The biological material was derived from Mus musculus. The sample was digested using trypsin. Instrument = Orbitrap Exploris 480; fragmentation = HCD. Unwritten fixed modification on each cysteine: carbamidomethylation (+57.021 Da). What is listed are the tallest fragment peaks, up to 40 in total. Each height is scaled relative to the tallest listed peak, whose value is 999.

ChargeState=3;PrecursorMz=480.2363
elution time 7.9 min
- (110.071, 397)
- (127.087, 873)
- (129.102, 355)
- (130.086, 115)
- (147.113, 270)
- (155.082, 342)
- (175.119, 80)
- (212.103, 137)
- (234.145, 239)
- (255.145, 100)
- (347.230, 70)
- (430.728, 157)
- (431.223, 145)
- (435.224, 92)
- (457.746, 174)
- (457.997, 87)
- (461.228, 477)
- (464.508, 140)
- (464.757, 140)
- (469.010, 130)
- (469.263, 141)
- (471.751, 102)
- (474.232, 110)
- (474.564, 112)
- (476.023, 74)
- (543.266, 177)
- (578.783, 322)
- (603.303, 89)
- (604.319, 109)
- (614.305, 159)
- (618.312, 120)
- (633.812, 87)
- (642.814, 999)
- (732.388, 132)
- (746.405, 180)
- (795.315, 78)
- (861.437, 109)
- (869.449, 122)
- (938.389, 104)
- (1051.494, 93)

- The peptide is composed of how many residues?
  14 amino acid residues.

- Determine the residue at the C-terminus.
  K, lysine.

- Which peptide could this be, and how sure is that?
  GPGAASEHQQEISK (confident)

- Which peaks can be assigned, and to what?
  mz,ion
110.07,imm. H
127.09,a2
129.10,y1-H2O
130.09,y1-NH3
147.11,y1
155.08,b2
212.10,b3
234.15,y2
347.23,y3
435.22,y7^2
461.23,y13^3
474.23,precursor-H2O^3
474.56,precursor-NH3^3
543.27,y9^2
578.78,y10^2
614.31,y11^2
633.81,y12-H2O^2
642.81,y12^2
732.39,y6
869.45,y7